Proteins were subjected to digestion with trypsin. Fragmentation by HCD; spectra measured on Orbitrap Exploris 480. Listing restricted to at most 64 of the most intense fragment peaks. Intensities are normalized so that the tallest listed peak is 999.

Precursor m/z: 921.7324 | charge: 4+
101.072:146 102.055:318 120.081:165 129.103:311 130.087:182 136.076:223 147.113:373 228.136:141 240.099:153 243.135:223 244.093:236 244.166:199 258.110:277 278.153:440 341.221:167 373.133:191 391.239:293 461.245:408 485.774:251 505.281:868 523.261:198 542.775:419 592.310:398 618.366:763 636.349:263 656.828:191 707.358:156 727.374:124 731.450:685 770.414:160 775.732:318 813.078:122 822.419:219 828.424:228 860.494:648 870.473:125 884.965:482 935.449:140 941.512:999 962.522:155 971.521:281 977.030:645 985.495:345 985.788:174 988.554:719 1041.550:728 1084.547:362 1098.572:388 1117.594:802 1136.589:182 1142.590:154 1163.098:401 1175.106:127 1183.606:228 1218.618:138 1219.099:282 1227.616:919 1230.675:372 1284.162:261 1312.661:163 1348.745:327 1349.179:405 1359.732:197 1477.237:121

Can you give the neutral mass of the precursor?
The neutral mass is 3682.900 Da, from (m/z − 1.00728) × 4.

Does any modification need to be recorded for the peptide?
None to report.

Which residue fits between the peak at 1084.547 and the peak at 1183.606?
The gap equals 99.059 and corresponds to valine (V), which has a residue mass of 99.068.

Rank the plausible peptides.
KADHAIGEVYVETNKLLAENEELEQEILNLMK
Conf.: 99%

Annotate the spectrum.
147.113: y1, 278.153: y2, 391.239: y3, 505.281: y4, 618.366: y5, 731.450: y6, 860.494: y7, 988.554: y8, 1117.594: y9, 1230.675: y10, 1359.732: y11, 523.261: b5, 636.349: b6, 822.419: b8, 461.245: b9 2+, 1084.547: b10, 542.775: b10 2+, 1183.606: b11, 592.310: b11 2+, 1312.661: b12, 656.828: b12 2+, 707.358: b13 2+, 828.424: b15 2+, 884.965: b16 2+, 941.512: b17 2+, 977.030: b18 2+, 1041.550: b19 2+, 1098.572: b20 2+, 1163.098: b21 2+, 775.732: b21 3+, 1227.616: b22 2+, 1284.162: b23 2+, 1477.237: b26 2+, 129.103: y1-H2O, 130.087: y1-NH3, 971.521: y8-NH3, 485.774: y8-H2O 2+, 1218.618: b22-H2O 2+, 1219.099: b22-NH3 2+, 228.136: int LN, 240.099: int EQ-H2O, 243.135: int EL, 244.093: int EN, 258.110: int EQ, 341.221: int ILN, 101.072: imm(Q), 102.055: imm(E), 136.076: imm(Y)

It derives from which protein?
Arginine--tRNA ligase (argS, Q6LYG5, Methanococcus maripaludis), residues 182 to 213.

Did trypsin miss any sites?
Number missed: 2, directly after K1 and K15.

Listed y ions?
y1, y2, y3, y4, y5, y6, y7, y8, y9, y10 and y11.

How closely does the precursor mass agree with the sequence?
Against the calculated m/z of 921.7264, the error is +6.5 ppm.